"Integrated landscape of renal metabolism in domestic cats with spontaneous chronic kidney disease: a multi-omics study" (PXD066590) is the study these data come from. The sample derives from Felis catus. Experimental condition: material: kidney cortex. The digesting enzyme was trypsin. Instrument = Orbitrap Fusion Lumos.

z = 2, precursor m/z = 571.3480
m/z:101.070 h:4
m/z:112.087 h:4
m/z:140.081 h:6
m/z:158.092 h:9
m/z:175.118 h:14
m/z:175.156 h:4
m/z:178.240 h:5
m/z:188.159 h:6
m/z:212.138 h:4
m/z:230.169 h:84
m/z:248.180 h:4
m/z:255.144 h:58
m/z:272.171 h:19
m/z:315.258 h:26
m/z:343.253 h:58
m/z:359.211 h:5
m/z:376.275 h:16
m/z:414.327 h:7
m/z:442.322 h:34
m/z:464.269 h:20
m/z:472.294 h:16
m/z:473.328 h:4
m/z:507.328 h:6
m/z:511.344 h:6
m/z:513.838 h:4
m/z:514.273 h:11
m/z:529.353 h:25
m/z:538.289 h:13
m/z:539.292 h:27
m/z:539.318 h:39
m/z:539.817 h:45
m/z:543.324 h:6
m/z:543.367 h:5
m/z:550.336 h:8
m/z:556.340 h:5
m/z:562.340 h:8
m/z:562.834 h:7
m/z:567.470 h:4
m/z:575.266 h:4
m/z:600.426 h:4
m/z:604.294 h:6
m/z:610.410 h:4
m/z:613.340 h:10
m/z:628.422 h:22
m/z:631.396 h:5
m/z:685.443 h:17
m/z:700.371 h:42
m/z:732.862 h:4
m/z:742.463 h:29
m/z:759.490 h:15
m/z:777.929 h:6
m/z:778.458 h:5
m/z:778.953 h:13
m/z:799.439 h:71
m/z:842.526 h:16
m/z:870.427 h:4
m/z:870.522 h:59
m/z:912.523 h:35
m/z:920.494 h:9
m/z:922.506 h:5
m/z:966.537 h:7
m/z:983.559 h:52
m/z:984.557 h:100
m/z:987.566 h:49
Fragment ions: whole tag = 230.169; y8 = 799.439; b7 = 870.522; y2-NH3 = 255.144; b1 = 343.253; y7 = 700.371; b2 = 442.322; b6 = 742.463; a1 = 315.258; b3 = 529.353; b4 = 628.422; y2 = 272.171; b5 = 685.443; a7 = 842.526; y1 = 175.118; y5 = 514.273; y6 = 613.340; y1-NH3 = 158.092; parent-H2O(2+) = 562.340; a2 = 414.327; parent-NH3(2+) = 562.834; b3-H2O = 511.344; b4-H2O = 610.410; Q immonium = 101.070; a4 = 600.426; R-NH3 immonium = 112.087
Sequences that fit: {"[TMT6plex]-LVSVGGQPR": "confident, 99%"}
Modified residues: a TMT 6/10/11-plex tag on the N-terminus | Elemental formula: C47[13C]4H89N14[15N]O14 | Cleavages seen: 8 of 8 | Species: Felis catus